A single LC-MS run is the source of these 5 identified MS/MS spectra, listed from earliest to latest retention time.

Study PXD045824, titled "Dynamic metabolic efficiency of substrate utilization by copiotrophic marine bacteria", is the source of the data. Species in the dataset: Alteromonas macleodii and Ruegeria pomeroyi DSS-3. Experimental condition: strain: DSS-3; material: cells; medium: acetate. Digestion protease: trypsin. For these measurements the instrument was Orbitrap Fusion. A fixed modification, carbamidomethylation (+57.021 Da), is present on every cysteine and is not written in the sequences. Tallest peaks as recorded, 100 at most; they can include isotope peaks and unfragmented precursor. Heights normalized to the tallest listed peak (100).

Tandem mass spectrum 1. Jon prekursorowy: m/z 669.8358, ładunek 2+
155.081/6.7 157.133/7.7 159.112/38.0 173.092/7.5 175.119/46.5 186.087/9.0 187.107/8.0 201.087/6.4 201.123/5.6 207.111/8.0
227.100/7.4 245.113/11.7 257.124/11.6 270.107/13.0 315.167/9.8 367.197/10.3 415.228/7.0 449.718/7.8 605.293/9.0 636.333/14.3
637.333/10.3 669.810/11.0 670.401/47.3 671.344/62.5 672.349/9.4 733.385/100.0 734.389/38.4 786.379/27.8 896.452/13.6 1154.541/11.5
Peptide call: SVQGAYPPGSTFK
Assignment confidence: 90%
Mods: none | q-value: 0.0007 | Source protein: Penicillin-binding protein 2 (pbpA, Q5LWC5)
Peak annotations:
ion	m/z
internal-PG	155.08
a2	159.11
internal-QG	186.09
b2	187.11
internal-QGA	257.12
b3	315.17
y7^2	367.20
y6	636.33
y6+i	637.33
y7	733.39
y7+i	734.39
y8	896.45

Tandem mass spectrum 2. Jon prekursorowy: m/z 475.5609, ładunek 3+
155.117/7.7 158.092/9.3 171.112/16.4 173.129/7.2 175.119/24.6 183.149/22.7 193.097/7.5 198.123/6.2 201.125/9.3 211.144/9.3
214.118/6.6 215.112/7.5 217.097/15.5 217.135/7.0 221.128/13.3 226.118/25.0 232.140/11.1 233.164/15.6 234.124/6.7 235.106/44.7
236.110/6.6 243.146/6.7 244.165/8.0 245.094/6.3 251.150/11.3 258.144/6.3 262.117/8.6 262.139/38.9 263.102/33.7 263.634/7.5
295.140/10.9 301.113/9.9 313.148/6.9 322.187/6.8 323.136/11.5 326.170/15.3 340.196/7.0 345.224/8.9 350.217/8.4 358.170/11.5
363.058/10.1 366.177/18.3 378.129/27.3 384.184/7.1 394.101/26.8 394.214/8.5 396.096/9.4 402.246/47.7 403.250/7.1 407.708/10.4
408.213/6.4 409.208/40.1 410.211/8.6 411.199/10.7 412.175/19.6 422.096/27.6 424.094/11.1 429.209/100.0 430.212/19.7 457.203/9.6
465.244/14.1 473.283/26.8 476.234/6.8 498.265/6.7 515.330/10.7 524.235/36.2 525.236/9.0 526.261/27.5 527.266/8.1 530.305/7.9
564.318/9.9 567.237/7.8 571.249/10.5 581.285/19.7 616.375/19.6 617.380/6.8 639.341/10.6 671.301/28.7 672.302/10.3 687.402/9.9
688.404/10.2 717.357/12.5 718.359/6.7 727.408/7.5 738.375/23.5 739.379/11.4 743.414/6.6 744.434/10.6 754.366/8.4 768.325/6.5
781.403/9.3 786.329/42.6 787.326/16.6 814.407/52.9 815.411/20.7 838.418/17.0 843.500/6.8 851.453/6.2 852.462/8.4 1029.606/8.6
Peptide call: KNDAPLDFDFDK
Assignment confidence: 99%
Mods: none | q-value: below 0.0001 | Source protein: Arginine--tRNA ligase (argS, Q5LQI6)
Peak annotations:
ion	m/z
b2-NH3	226.12
b2	243.15
y2	262.14
b5^2	263.63
internal-NDA	301.11
internal-PLD	326.17
b3	358.17
internal-DFD	378.13
y3	409.21
y3+i	410.21
b4-H2O	411.20
b4	429.21
b4+i	430.21
a5	498.27
y4	524.24
y4+i	525.24
b5	526.26
b5+i	527.27
b6	639.34
y5	671.30
y5+i	672.30
b7	754.37
y6-H2O	768.33
y6	786.33
y6+i	787.33

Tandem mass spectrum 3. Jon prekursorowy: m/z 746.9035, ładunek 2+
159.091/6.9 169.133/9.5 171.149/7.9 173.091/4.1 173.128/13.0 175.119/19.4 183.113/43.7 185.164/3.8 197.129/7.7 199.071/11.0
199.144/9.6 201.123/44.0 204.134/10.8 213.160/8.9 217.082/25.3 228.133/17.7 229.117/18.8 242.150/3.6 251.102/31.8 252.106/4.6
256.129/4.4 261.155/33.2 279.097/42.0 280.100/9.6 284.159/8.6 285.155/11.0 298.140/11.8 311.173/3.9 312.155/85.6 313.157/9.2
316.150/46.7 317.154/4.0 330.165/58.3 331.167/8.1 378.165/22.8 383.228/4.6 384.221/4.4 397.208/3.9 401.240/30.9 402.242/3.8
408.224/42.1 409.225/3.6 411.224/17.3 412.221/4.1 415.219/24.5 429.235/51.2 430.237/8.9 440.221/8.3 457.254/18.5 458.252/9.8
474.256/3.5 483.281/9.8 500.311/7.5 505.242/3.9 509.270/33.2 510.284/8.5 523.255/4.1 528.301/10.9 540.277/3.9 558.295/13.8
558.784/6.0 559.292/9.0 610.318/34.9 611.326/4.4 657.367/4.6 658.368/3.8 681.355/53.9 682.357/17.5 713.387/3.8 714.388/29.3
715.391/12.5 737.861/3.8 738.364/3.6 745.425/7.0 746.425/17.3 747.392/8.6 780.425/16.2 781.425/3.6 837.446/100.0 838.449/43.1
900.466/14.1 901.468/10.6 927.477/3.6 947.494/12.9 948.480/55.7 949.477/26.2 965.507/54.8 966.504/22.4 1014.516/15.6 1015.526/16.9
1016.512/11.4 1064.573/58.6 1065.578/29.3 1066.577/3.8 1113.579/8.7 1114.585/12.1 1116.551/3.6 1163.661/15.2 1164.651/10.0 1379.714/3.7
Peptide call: LSEVVQGVATTFGGK
Assignment confidence: 99%
Mods: none | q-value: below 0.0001 | Source protein: Amidohydrolase family protein (SPO2810, Q5LPN8)
Peak annotations:
ion	m/z
internal-VV-CO	171.15
internal-AT	173.09
a2	173.13
b2-H2O	183.11
internal-SE-H2O	199.07
internal-VV	199.14
b2	201.12
y2	204.13
internal-SE	217.08
internal-VQ	228.13
internal-EV	229.12
y3	261.16
internal-VQG	285.16
internal-SEV-H2O	298.14
b3-H2O	312.16
b3-H2O+i	313.16
internal-SEV	316.15
internal-SEV+i	317.15
b3	330.17
b3+i	331.17
internal-VVQG	384.22
a4	401.24
a4+i	402.24
y4	408.22
y4+i	409.23
b4-H2O	411.22
internal-SEVV	415.22
b4	429.24
b4+i	430.24
y10-H2O^2	474.26
a5	500.31
y5	509.27
b5	528.30
y6	610.32
y6+i	611.33
y7	681.36
y7+i	682.36
b7	713.39
y8	780.43
y8+i	781.43
y9	837.45
y9+i	838.45
y10-H2O	947.49
y10-NH3	948.48
y10-NH3+i	949.48
y10	965.51
y10+i	966.50
y11	1064.57
y11+i	1065.58
y11+2i	1066.58
y14	1379.71
Likely co-fragmented peptide: DYVVNWGVTPGQR [z=2] - y1 175.12, b2 279.10, b3 378.17, y4 457.25, y5 558.30, y6 657.37, y7 714.39, y8 900.47, y9 1014.52, y10 1113.58

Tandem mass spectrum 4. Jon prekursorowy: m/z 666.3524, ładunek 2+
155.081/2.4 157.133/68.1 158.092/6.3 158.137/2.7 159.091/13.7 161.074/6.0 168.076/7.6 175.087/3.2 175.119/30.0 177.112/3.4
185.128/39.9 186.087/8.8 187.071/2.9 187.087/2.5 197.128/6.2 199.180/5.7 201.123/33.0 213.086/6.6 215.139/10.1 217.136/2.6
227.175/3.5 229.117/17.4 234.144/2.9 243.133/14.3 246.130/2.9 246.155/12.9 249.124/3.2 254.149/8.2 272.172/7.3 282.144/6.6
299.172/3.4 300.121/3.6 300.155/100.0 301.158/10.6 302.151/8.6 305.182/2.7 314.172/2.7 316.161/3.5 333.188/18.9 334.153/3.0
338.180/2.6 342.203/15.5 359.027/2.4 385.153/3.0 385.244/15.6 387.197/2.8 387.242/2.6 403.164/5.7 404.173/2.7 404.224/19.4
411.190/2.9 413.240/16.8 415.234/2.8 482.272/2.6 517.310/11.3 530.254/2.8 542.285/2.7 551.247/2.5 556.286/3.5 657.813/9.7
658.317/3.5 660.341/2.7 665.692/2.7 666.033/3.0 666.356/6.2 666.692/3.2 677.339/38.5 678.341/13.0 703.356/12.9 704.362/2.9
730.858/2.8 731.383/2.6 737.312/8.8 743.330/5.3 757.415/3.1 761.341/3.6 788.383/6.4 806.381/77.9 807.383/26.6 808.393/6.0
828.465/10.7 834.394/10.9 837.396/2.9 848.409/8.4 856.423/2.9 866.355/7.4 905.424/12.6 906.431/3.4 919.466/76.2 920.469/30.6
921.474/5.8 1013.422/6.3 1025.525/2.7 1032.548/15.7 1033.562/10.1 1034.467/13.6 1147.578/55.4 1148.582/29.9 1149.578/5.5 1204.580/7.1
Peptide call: AIDILECLASAR
Assignment confidence: 99%
Mods: only the fixed ones | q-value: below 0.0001 | Source protein: Transcriptional regulator, IclR family (SPOA0143, Q5LL84)
Peak annotations:
ion	m/z
a2	157.13
y1-NH3	158.09
a2+i	158.14
y1	175.12
b2	185.13
internal-IL-CO	199.18
internal-ID-CO	201.12
internal-LE-CO	215.14
internal-IL	227.18
internal-ID	229.12
internal-LE	243.13
y2	246.16
b3-H2O	282.14
b3	300.16
b3+i	301.16
y3-NH3	316.16
y3	333.19
internal-IDI	342.20
internal-LEC-H2O	385.15
a4	385.24
y4-NH3	387.20
internal-LEC	403.16
y4	404.22
b4	413.24
y5	517.31
precursor^2	666.36
y6	677.34
y6+i	678.34
y7	806.38
y7+i	807.38
y7+2i	808.39
y8	919.47
y8+i	920.47
y8+2i	921.47
y9	1032.55
y10	1147.58
y10+i	1148.58
y10+2i	1149.58

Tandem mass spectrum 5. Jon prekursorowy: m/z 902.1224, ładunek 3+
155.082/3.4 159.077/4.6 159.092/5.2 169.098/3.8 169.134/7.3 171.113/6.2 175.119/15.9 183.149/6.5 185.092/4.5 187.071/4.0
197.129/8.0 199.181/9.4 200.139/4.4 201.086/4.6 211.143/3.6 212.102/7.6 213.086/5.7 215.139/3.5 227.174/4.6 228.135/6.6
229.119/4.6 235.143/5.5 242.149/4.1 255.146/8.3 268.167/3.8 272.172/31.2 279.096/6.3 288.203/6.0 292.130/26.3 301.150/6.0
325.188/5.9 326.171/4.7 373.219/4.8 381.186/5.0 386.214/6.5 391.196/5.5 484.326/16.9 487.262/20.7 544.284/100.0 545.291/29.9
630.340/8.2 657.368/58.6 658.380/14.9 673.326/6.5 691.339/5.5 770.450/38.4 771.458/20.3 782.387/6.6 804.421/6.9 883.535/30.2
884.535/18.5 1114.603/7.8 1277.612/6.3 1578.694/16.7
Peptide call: GAYVGTAAIEDIDDADMILLIGTNPR
Assignment confidence: 90%
Mods: none | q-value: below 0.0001 | Source protein: NADH-quinone oxidoreductase (nuoG, Q5LPS5)
Peak annotations:
ion	m/z
internal-GT	159.08
internal-IG	171.11
y1	175.12
internal-DA	187.07
internal-IL-CO	199.18
internal-NP	212.10
internal-IL	227.17
internal-DI	229.12
y2-NH3	255.15
y2	272.17
b3	292.13
internal-GTAA	301.15
y3	386.21
b4	391.20
y4	487.26
y5	544.28
y5+i	545.29
y6	657.37
b8-H2O	673.33
b8	691.34
y7	770.45
y7+i	771.46
b9	804.42
y8	883.54
y8+i	884.54